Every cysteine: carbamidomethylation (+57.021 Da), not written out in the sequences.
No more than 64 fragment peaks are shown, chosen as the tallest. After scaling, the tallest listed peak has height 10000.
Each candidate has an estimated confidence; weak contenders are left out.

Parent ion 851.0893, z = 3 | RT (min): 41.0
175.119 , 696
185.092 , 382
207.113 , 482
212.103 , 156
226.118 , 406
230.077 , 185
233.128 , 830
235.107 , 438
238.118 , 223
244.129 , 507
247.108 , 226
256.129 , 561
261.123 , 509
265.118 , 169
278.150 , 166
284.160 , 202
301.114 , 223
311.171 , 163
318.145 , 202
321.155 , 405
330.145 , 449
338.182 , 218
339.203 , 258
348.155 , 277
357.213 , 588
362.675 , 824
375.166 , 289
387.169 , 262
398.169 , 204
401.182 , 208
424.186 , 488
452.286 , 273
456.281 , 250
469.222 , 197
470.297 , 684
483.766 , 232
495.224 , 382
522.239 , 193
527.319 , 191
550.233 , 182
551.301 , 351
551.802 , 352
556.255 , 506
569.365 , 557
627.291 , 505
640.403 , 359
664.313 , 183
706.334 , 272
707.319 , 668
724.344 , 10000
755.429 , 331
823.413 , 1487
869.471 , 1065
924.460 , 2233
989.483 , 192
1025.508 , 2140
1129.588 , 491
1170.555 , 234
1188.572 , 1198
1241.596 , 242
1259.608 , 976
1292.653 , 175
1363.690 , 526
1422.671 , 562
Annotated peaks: [(724.344, "y6"), (924.460, "y8"), (1025.508, "y9"), (823.413, "y7"), (1188.572, "y10"), (869.471, "b8"), (1259.608, "y11"), (233.128, "int PY-CO"), (362.675, "y6^2"), (175.119, "y1"), (470.297, "b4"), (707.319, "y6-NH3"), (357.213, "b3"), (1422.671, "y12"), (256.129, "int PAS"), (569.365, "b5"), (1363.690, "b12"), (261.123, "int PY"), (244.129, "int DK"), (556.255, "y4"), (627.291, "y5"), (1129.588, "b10"), (424.186, "int PYY"), (207.113, "int YA-CO"), (235.107, "int YA"), (321.155, "y2-NH3"), (495.224, "int PYYA"), (640.403, "b6"), (755.429, "b7"), (375.166, "int NPY"), (452.286, "b4-H2O"), (706.334, "y6-H2O"), (387.169, "int PASM"), (339.203, "b3-H2O"), (456.281, "int DKIV"), (1241.596, "y11-H2O"), (1170.555, "y10-H2O"), (483.766, "b9^2"), (247.108, "int YT-H2O"), (238.118, "int PAS-H2O"), (301.114, "int ADN"), (338.182, "y2"), (398.169, "int YYA"), (469.222, "y3"), (230.077, "int DN"), (550.233, "int PASMY"), (1292.653, "b11"), (265.118, "int YT"), (212.103, "int NP")]
Assignment: IDKIVADNPYYAYTTVPASMYR
Estimated probability: 99%
Modified residues: none; Bonds covered: 19 of 21; Taxon: Aliivibrio salmonicida; Residues whose order the peaks leave open: I1-K3

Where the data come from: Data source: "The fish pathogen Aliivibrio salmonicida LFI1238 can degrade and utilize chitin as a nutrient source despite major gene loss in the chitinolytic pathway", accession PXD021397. The sample was obtained from Aliivibrio salmonicida LFI1238. Experimental condition: strain: LFI1238; medium: minimal medium with 1% beta-chitin as sole carbon source; time: mid-exponential phase. enzyme=trypsin. Acquisition details: instrument Q Exactive, fragmentation HCD.